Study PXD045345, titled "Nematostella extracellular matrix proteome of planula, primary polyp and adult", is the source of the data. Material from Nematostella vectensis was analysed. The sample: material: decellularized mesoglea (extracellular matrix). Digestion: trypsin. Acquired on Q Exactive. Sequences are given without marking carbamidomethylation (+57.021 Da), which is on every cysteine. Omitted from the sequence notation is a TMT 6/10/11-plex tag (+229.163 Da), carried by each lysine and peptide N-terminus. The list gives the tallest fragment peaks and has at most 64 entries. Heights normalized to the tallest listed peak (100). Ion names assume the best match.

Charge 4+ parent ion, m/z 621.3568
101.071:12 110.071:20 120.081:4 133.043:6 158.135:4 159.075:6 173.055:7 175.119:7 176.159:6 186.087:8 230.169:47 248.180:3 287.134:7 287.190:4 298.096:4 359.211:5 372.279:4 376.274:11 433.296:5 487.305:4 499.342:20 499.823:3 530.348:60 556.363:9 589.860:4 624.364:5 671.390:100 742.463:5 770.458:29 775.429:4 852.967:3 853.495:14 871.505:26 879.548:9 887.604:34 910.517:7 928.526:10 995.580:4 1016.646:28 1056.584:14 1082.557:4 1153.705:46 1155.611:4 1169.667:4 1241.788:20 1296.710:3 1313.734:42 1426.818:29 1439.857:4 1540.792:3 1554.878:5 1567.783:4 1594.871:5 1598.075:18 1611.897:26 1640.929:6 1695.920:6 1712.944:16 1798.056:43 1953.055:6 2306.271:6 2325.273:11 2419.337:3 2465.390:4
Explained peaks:
376.27 y1
433.30 y2
530.35 y3
887.60 y4
1016.65 y5
1153.71 y6
1313.73 y7
1426.82 y8
1554.88 y9
1611.90 y10
1712.94 y11
287.19 b1
499.34 b3
556.36 b4
671.39 b5
770.46 b6
871.51 b7
928.53 b8
1056.58 b9
1169.67 b10
1953.06 b14
499.82 y5-H2O^2
1296.71 y7-NH3
1594.87 y10-NH3
1695.92 y11-NH3
853.50 b7-H2O
910.52 b8-H2O
372.28 a2
742.46 a6
159.08 internal TG
173.06 internal GD
186.09 internal GQ
287.13 internal TGQ
298.10 internal CH
487.31 internal EK
624.36 internal HEK
101.07 imm(Q)
110.07 imm(H)
133.04 imm(C(cam))
230.17 whole tag
Best candidate: GLVGDVTGQLCHEKPGK (0.99)
Chemical formula: C100[13C]12H187N26[15N]3O31S
Theoretical neutral mass: 2481.3982 Da
Mass error: -0.0 ppm
Cleavages seen: 15 of 16
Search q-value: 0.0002
Precursor neutral mass: 2481.398 Da
Order not fixed by the main ion series: L2-V3